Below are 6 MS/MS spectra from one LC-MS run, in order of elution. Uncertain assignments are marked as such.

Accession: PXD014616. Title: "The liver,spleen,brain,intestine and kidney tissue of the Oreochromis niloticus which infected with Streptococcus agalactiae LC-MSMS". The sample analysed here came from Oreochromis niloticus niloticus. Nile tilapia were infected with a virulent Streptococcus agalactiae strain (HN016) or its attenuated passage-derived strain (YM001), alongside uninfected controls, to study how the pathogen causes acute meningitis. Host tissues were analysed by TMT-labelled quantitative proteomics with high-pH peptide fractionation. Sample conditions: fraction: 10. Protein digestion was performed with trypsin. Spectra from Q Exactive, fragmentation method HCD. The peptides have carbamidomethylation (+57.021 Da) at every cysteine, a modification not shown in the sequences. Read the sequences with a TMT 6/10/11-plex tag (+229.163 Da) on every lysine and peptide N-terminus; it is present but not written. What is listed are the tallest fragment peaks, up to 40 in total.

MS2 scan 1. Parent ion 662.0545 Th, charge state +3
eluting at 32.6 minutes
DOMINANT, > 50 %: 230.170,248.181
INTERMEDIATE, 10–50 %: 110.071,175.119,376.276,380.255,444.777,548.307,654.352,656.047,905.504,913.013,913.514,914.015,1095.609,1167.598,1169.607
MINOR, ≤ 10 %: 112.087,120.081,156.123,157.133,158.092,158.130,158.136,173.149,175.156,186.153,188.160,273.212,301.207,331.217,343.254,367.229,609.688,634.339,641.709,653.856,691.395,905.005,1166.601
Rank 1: TKYEDEINKR with an M+1 precursor
Confidence: moderate, 70%
Annotated peaks: {"112.087": "imm. R-NH3", "158.092": "y1-NH3", "175.119": "y1", "230.170": "whole tag", "331.217": "b1", "380.255": "y4 2+", "444.777": "y5 2+", "548.307": "b5 2+", "656.047": "p-NH3 3+", "1095.609": "b5"}

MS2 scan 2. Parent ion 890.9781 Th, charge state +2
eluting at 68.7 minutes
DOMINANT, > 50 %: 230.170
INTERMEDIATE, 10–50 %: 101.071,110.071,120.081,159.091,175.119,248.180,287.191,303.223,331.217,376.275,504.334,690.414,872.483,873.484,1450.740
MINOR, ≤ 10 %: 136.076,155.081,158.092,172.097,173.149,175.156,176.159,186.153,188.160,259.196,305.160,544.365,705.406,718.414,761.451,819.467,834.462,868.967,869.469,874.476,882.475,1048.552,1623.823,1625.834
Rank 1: TPGTFTNQIQAAFR
Confidence: strong, 85%
Modified residues: only the fixed ones
Elemental formula: C77[13C]4H126N21[15N]O23
Monoisotopic mass: 1779.9471 Da
Share of listed intensity explained: 48%
Taxon: Oreochromis niloticus
Annotated peaks: {"101.071": "imm. Q", "120.081": "imm. F", "158.092": "y1-NH3", "175.119": "y1", "230.170": "whole tag", "303.223": "a1", "305.160": "y2-NH3", "331.217": "b1", "705.406": "y6", "834.462": "b6", "882.475": "p-NH3 2+", "1048.552": "y9", "1450.740": "y13"}

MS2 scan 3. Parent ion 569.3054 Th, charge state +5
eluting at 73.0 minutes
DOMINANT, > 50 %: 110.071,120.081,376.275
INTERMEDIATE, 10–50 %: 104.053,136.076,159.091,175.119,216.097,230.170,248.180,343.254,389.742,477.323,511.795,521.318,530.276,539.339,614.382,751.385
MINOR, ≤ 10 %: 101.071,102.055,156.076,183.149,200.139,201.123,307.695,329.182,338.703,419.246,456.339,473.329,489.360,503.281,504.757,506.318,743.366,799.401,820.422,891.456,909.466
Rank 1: DGQPLNM(ox)ILDDGGDLTNLVHTK with an M+2 precursor
Confidence: weak, 50%
Also possible: DGQP(ox)LNMILDDGGDLTNLVHTK with an M+2 precursor - very weak, 5%
Too few site-determining ions to place the modification firmly.
Annotated peaks for the first candidate: {"101.071": "imm. Q", "104.053": "imm. M", "110.071": "imm. H", "230.170": "whole tag", "307.695": "y3 2+", "329.182": "internal LTN", "376.275": "y1", "477.323": "y2", "521.318": "y7 2+", "530.276": "b3", "614.382": "y3"}

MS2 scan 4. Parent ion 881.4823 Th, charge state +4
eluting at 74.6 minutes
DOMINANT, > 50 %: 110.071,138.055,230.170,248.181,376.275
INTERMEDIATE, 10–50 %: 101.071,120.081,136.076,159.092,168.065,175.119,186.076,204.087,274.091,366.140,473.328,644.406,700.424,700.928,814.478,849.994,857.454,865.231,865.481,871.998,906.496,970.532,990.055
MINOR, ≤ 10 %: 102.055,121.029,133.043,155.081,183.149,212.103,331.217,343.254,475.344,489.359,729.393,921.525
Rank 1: ELQEQIM(ox)AQQVHVDLDVSKPDLTAALR with an M+1 precursor
Confidence: strong, 90%
Modified residues: oxidation on M7
Elemental formula: C147[13C]8H259N39[15N]2O49S
Monoisotopic mass: 3520.8965 Da
Share of listed intensity explained: 39%
Taxon: Oreochromis niloticus
Annotated peaks: {"101.071": "imm. Q", "102.055": "imm. E", "110.071": "imm. H", "175.119": "y1", "230.170": "whole tag", "331.217": "a1", "644.406": "y6", "700.424": "y11 2+", "700.928": "y11 2+ M+1", "729.393": "b4", "814.478": "y13 2+", "857.454": "b5", "865.231": "p-CH4SO 4+", "865.481": "p-CH4SO 4+ M+1", "871.998": "y14 2+", "921.525": "y15 2+", "970.532": "b6", "990.055": "y16 2+"}

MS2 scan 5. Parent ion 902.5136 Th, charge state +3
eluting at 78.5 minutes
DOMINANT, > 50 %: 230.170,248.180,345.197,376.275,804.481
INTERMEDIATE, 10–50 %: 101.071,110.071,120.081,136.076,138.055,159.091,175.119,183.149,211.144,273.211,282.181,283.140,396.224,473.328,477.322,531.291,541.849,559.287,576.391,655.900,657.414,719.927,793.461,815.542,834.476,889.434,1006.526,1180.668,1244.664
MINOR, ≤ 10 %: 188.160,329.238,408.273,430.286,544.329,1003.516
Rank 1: N(deam)LKPIGPMQFLGDEETVK with an M+1 precursor
Confidence: moderate, 70%
Annotated peaks: {"101.071": "imm. Q", "120.081": "imm. F", "230.170": "whole tag", "345.197": "b1", "376.275": "y1", "408.273": "b3 2+", "430.286": "a2", "541.849": "b6 2+", "576.391": "y3", "655.900": "b8 2+", "719.927": "b9 2+", "793.461": "b10 2+", "815.542": "b3", "834.476": "y5", "1006.526": "y7", "1180.668": "y17 2+"}

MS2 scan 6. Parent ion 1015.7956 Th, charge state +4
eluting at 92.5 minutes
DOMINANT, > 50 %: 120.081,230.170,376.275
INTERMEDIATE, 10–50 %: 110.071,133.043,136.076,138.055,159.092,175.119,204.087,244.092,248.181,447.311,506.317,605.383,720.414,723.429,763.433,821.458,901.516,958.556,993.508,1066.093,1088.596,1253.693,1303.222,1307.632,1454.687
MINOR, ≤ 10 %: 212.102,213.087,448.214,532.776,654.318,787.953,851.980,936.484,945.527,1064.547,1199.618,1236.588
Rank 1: YIVDTN(deam)GAGDAFVGGFLSELVQEKPLDQCVK with an M+2 precursor
Confidence: strong, 90%
Modified residues: deamidation on N6
Elemental formula: C174[13C]12H292N39[15N]3O56S
Monoisotopic mass: 4057.1327 Da
Share of listed intensity explained: 70%
Taxon: Oreochromis niloticus
Annotated peaks: {"120.081": "imm. F", "133.043": "imm. C(cam)", "136.076": "imm. Y", "230.170": "whole tag", "244.092": "internal DQ", "376.275": "y1", "506.317": "b2", "605.383": "b3", "720.414": "b4", "723.429": "y8 2+", "763.433": "y4", "787.953": "y9 2+", "821.458": "b5", "851.980": "y10 2+", "901.516": "y11 2+", "936.484": "b6", "993.508": "b7", "1064.547": "b8", "1066.093": "y14 2+", "1088.596": "y7", "1236.588": "b10", "1307.632": "b11", "1454.687": "b12"}